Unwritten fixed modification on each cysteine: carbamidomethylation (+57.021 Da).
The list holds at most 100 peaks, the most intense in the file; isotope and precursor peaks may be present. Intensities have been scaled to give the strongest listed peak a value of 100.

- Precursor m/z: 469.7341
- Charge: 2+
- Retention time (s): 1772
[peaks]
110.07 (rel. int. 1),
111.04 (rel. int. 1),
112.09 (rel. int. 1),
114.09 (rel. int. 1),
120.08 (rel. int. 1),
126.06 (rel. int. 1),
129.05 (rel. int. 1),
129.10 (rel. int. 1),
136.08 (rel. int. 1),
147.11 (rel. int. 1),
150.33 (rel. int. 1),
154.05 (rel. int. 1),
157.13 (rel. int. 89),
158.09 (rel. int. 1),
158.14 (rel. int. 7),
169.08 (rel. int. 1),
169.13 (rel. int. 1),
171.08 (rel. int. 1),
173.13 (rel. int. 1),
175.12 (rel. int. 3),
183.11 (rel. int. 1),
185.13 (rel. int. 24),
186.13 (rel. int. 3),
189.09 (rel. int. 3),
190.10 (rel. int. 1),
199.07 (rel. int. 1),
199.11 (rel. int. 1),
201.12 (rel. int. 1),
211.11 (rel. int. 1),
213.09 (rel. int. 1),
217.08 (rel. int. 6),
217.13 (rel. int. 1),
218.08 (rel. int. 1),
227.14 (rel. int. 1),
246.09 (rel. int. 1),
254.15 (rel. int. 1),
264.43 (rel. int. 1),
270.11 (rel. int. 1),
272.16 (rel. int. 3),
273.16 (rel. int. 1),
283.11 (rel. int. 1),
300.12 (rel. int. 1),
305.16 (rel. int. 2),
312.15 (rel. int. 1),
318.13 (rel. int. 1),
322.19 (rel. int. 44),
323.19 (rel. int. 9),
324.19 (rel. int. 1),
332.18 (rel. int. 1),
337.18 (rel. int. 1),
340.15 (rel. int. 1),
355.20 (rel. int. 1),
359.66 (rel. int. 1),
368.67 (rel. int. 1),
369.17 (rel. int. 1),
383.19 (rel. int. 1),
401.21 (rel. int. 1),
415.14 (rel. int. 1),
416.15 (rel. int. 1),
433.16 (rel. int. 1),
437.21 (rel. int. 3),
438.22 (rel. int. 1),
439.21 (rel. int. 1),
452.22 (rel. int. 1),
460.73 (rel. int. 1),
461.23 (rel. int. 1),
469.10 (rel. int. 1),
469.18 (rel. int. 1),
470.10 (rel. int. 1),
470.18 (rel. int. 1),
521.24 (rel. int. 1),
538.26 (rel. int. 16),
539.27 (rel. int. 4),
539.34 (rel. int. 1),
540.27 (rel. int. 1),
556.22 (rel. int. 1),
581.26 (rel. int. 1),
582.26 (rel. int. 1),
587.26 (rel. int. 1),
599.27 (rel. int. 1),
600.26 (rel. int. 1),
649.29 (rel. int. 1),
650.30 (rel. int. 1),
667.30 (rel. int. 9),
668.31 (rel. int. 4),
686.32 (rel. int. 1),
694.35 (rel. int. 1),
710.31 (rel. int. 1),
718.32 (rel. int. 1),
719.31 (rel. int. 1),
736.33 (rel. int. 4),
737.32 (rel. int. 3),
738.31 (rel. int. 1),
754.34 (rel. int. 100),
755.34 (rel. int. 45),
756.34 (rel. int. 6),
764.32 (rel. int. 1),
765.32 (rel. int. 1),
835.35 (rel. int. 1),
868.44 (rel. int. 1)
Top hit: AISETDFR
How sure: firm, 99%
Modifications: none
Elemental formula: C40H63N11O15
Theoretical neutral mass: 937.4505 Da
Precursor error: +3.3 ppm
Cleavages seen: 6 of 7
From protein: Thrombospondin-2 (THBS2, P35442)
Species: Homo sapiens
Ion assignments: y6 (754.34), a2 (157.13), y6 M+1 (755.34), y2 (322.19), b2 (185.13), y4 (538.26), y2 M+1 (323.19), y5 (667.30), a2 M+1 (158.14), y6 M+2 (756.34), int(SE) (217.08), y6-H2O (736.33), y4 M+1 (539.27), y5 M+1 (668.31), y1 (175.12), int(SE-CO) (189.09), y3 (437.21), b3 (272.16), y6-H2O M+1 (737.32), b2 M+1 (186.13), y2-NH3 (305.16), b4-H2O (383.19), b3-H2O (254.15), y5-H2O (649.29), int(SE-H2O) (199.07), imm(F) (120.08), y6-H2O²⁺ (368.67), b6-H2O (599.27), int(IS) (201.12), int(SET) (318.13), y3 M+1 (438.22), y1-NH3 (158.09), int(SETD) (433.16), p-H2O²⁺ (460.73), int(SET-H2O) (300.12), y4 M+2 (540.27), int(IS-CO) (173.13), int(SE) M+1 (218.08), b3 M+1 (273.16), y2 M+2 (324.19), y4-NH3 (521.24), y6-H2O²⁺ M+1 (369.17), y5-H2O M+1 (650.30), p-H2O²⁺ M+1 (461.23), b4 (401.21), int(IS-H2O) (183.11), imm(R-NH3) (112.09)

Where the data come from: This sample is of Homo sapiens origin. These are HCD spectra.